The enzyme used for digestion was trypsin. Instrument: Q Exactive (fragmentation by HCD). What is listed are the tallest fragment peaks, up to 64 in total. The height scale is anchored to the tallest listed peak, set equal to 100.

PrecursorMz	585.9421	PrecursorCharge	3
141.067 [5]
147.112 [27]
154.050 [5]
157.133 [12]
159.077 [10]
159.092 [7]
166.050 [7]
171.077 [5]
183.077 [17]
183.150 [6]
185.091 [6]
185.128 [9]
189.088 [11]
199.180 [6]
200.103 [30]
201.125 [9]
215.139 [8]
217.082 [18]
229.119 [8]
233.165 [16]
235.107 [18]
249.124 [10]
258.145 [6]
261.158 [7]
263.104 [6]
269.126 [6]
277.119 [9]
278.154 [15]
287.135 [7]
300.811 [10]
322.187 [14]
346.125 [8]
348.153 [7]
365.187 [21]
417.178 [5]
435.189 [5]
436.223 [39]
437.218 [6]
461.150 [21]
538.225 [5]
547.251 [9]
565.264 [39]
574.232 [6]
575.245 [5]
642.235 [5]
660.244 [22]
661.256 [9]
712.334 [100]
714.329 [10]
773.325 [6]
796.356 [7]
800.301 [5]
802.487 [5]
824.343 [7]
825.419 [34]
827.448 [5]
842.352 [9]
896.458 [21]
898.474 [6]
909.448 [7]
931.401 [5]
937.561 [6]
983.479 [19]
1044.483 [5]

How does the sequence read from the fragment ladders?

The uncharged mass of the precursor at m/z 585.9421 (3+) is 1754.804 Da.

y ladder, starting at 19.018 for water plus a proton, read from the C-terminus:
y1 147.112: +128.094 = K
y2 278.154: +131.042 = M
y3 365.187: +87.033 = S
y4 436.223: +71.036 = A
y5 565.264: +129.041 = E
y6 712.334: +147.070 = F
y7 825.419: +113.085 = L/I
y8 896.458: +71.039 = A
y9 983.479: +87.021 = S
Intact peptide (MH+) less the final y ion: 772.33 = residues left unassigned

b ions read from the N-terminal end; the starting point is a proton (1.007):
b2 200.103: +199.096 = a gap, perhaps A + Q
b3 287.135: +87.032 = S
b 660.244: +373.109 = residues left unassigned
b 773.325: +113.081 = L/I
b 931.401: +158.076 = a gap, perhaps A + S, or G + T
b 1044.483: +113.082 = L/I

Together the steps give [199.096]S[373.109]LSALFEASMK, with each open stretch written as its mass. Read L as L or I.

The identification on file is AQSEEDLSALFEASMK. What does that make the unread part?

- AQ: calculated 199.096, observed 199.096
- EED: calculated 373.112, observed 373.109
Its calculated mass is 1754.803 Da, and the precursor gives 1754.804.

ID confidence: near certain
Explained peaks: 147.112 is y1 | 278.154 is y2 | 365.187 is y3 | 436.223 is y4 | 565.264 is y5 | 712.334 is y6 | 825.419 is y7 | 896.458 is y8 | 983.479 is y9 | 200.103 is b2 | 287.135 is b3 | 660.244 is b6 | 773.325 is b7 | 931.401 is b9 | 1044.483 is b10 | 348.153 is y3-NH3 | 547.251 is y5-H2O | 183.077 is b2-NH3 | 269.126 is b3-H2O | 642.235 is b6-H2O | 842.352 is b8-H2O | 141.067 is internal SA-H2O | 157.133 is internal AL-CO | 159.077 is internal SA | 185.128 is internal AL | 189.088 is internal SE-CO | 201.125 is internal LS | 217.082 is internal SE | 229.119 is internal DL | 233.165 is internal LF-CO | 249.124 is internal FE-CO | 261.158 is internal LF | 277.119 is internal FE | 346.125 is internal SEE | 435.189 is internal FEAS | 461.150 is internal SEED